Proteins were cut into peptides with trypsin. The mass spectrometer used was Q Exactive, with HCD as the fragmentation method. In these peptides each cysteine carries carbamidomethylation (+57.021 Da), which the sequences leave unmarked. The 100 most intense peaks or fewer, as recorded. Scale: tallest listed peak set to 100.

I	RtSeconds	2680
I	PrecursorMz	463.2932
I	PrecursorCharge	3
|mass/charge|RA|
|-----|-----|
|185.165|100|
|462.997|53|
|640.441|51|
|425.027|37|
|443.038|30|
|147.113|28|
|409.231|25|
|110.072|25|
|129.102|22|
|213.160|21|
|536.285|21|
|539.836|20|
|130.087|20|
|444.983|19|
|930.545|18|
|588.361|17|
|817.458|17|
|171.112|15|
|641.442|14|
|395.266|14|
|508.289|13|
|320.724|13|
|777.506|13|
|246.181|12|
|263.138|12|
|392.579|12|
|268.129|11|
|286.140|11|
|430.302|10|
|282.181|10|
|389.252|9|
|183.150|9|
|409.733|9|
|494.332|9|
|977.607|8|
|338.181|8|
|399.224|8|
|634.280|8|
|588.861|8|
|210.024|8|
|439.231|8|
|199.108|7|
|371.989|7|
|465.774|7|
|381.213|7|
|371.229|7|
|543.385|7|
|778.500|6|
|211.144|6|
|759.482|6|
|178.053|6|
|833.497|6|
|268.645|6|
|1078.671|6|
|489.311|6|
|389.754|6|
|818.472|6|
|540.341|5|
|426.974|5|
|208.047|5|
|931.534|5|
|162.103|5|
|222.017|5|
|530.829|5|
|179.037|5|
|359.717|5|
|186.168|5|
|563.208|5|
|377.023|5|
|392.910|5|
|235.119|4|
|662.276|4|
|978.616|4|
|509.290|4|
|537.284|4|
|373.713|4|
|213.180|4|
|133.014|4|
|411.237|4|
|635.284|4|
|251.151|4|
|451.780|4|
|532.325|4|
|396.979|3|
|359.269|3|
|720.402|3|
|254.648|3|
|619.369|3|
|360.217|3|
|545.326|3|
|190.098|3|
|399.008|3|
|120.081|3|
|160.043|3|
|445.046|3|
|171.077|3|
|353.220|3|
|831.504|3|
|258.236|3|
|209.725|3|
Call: LVPTSLHPIALVK
Probability correct: 99%
Alternatives: n/a
Modifications: none
Formula: C66H114N16O16
Monoisotopic mass: 1386.8599 Da
Error: -1.5 ppm
Intensity explained: 58%
Backbone bonds with an ion: 10 of 12
Residues whose order the peaks leave open: L1-V2, S5-L6
Labelled peaks: 185.165 [a2]; 640.441 [y6]; 147.113 [y1]; 110.072 [imm. H]; 129.102 [y1-H2O]; 213.160 [b2]; 536.285 [internal PTSLH]; 539.836 [y10^2]; 130.087 [y1-NH3]; 588.361 [y11^2]; 171.112 [internal PT-CO]; 641.442 [y6 iso1]; 395.266 [internal PIAL]; 320.724 [y6^2]; 777.506 [y7]; 246.181 [y2]; 392.579 [y11^3]; 268.129 [internal PTS-H2O]; 286.140 [internal PTS]; 430.302 [y4]; 282.181 [internal PIA]; 389.252 [y7^2]; 183.150 [internal PI-CO]; 494.332 [internal PIALV]; 977.607 [y9]; 338.181 [internal SLH]; 399.224 [internal PTSL]; 588.861 [y11^2 iso1]; 439.231 [internal TSLH]; 199.108 [internal PT]; 543.385 [y5]; 211.144 [internal PI]; 1078.671 [y10]; 489.311 [y9^2]; 389.754 [y7^2 iso1]; 540.341 [y10^2 iso1]; 530.829 [y10-H2O^2]; 186.168 [a2 iso1]; 392.910 [y11^3 iso1]; 235.119 [internal HP]; 978.616 [y9 iso1]; 537.284 [internal PTSLH iso1]; 251.151 [internal LH]; 359.269 [y3]